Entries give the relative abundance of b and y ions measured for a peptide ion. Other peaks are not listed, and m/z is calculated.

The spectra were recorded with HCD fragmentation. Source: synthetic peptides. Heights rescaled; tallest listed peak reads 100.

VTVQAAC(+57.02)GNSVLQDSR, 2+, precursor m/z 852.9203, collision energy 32
175.12 , 9 [y1]
201.12 , 39 [b2]
262.15 , 82 [y2]
377.18 , 24 [y3]
428.25 , 13 [b4]
499.29 , 12 [b5]
505.24 , 29 [y4]
570.32 , 6 [b6]
618.32 , 42 [y5]
717.39 , 16 [y6]
787.38 , 2 [b8]
804.42 , 22 [y7]
918.46 , 15 [y8]
975.49 , 83 [y9]
1135.52 , 94 [y10]
1206.55 , 100 [y11]
1277.59 , 77 [y12]
1405.65 , 23 [y13]
1504.72 , 4 [y14]

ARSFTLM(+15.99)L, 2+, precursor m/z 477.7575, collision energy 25
132.10 , 13 [y1]
228.15 , 2 [b2]
279.14 , 40 [y2]
338.69 , 8 [b6^2]
392.22 , 4 [y3]
412.21 , 32 [b7^2]
462.25 , 4 [b4]
563.29 , 17 [b5]
676.38 , 100 [b6]
823.41 , 39 [b7]

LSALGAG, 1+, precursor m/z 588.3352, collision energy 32
201.12 , 11 [b2]
204.10 , 14 [y3]
272.16 , 100 [b3]
317.18 , 47 [y4]
385.24 , 51 [b4]
388.22 , 22 [y5]
442.27 , 33 [b5]
513.30 , 49 [b6]

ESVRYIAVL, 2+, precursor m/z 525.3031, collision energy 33
132.10 , 25 [y1]
231.17 , 13 [y2]
374.70 , 2 [b6^2]
410.22 , 2 [b7^2]
472.25 , 4 [b4]
635.31 , 7 [b5]
734.46 , 2 [y6]
748.40 , 16 [b6]
819.44 , 100 [b7]
833.52 , 2 [y7]
918.50 , 29 [b8]
920.56 , 1 [y8]

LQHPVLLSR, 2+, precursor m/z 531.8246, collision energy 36
175.12 , 12 [y1]
242.15 , 5 [b2]
262.15 , 2 [y2]
342.72 , 9 [y6^2]
375.24 , 3 [y3]
379.21 , 13 [b3]
411.25 , 15 [y7^2]
488.32 , 8 [y4]
587.39 , 7 [y5]
684.44 , 100 [y6]
821.50 , 23 [y7]

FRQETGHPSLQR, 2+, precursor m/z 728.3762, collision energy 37
175.12 , 85 [y1]
303.18 , 19 [y2]
304.18 , 43 [b2]
428.71 , 26 [b7^2]
503.29 , 15 [y4]
520.75 , 24 [b9^2]
561.28 , 19 [b4]
600.35 , 100 [y5]
737.41 , 16 [y6]
794.43 , 17 [y7]
856.41 , 77 [b7]
895.47 , 48 [y8]
1024.52 , 29 [y9]
1152.58 , 51 [y10]
1153.57 , 36 [b10]
1281.63 , 21 [b11]

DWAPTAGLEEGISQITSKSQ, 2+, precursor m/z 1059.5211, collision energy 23
147.08 , 1 [y1]
234.11 , 2 [y2]
302.11 , 10 [b2]
362.20 , 4 [y3]
373.15 , 9 [b3]
449.24 , 7 [y4]
470.20 , 1 [b4]
550.28 , 14 [y5]
571.25 , 2 [b5]
642.29 , 6 [b6]
663.37 , 5 [y6]
699.31 , 2 [b7]
774.40 , 1 [y15^2]
791.43 , 3 [y7]
812.39 , 4 [b8]
873.45 , 100 [y17^2]
878.46 , 11 [y8]
908.97 , 26 [y18^2]
941.44 , 2 [b9]
986.49 , 2 [b19^2]
1002.01 , 1 [y19^2]
1048.56 , 5 [y10]
1070.48 , 2 [b10]
1177.61 , 4 [y11]
1240.58 , 3 [b12]
1306.65 , 4 [y12]
1476.75 , 4 [y14]

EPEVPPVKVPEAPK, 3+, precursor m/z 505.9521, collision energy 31
147.11 , 5 [y1]
227.10 , 3 [b2]
244.17 , 12 [y2]
271.15 , 2 [y5^2]
315.20 , 5 [y3]
384.73 , 2 [y7^2]
482.79 , 16 [y9^2]
531.32 , 100 [y10^2]
541.30 , 11 [y5]
580.86 , 2 [y11^2]
640.37 , 3 [y6]
645.38 , 2 [y12^2]
768.46 , 5 [y7]
867.53 , 3 [y8]
964.58 , 7 [y9]
1061.64 , 1 [y10]